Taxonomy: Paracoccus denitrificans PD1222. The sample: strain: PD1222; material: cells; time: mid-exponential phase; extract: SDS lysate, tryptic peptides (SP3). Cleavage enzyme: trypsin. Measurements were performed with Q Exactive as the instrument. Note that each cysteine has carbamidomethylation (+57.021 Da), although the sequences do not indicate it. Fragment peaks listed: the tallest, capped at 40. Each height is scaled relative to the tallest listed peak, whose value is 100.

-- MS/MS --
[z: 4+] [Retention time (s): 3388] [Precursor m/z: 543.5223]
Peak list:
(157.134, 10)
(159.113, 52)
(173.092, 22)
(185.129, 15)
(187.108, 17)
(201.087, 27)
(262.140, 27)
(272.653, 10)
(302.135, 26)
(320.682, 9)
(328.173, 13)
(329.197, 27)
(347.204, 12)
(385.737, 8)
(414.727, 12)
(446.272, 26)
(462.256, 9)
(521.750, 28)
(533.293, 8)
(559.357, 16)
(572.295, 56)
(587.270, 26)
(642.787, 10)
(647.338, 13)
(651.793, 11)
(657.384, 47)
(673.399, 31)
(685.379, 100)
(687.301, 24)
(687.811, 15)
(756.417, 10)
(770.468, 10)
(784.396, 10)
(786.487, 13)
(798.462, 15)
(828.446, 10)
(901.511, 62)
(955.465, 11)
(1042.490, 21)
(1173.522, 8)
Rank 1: GNRPFIIAEMSGNHNASLDK
Confidence in the match: 99%
Modified residues: none; Calculated mass: 2170.0589 Da; Share of listed intensity explained: 57%; Bond coverage: 13 of 19; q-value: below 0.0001; Organism: Paracoccus denitrificans; Neutral mass: 2170.060 Da; Residues whose order the peaks leave open: G1-R3, P4-F5, G12-N13, S17-L18, D19-K20
Peak labels:
157.13  int(IA-28)
173.09  int(AE-28)
185.13  int(IA)
201.09  int(AE)
262.14  y2
328.17  b3
462.26  y4
521.75  y10^2
533.29  y5
572.30  b5
587.27  y11^2
642.79  y12-18^2
647.34  y6
651.79  y12^2
657.38  a6
685.38  b6
770.47  a7
784.40  y7
798.46  b7
955.47  y9
1042.49  y10
1173.52  y11
Likely interfering peptide: SVDLNIVATR (2+, m/z 544.31): b2 187.11, b3 302.14, y3 347.20, y4 446.27, y5 559.36, y6 673.40, y7 786.49, y8 901.51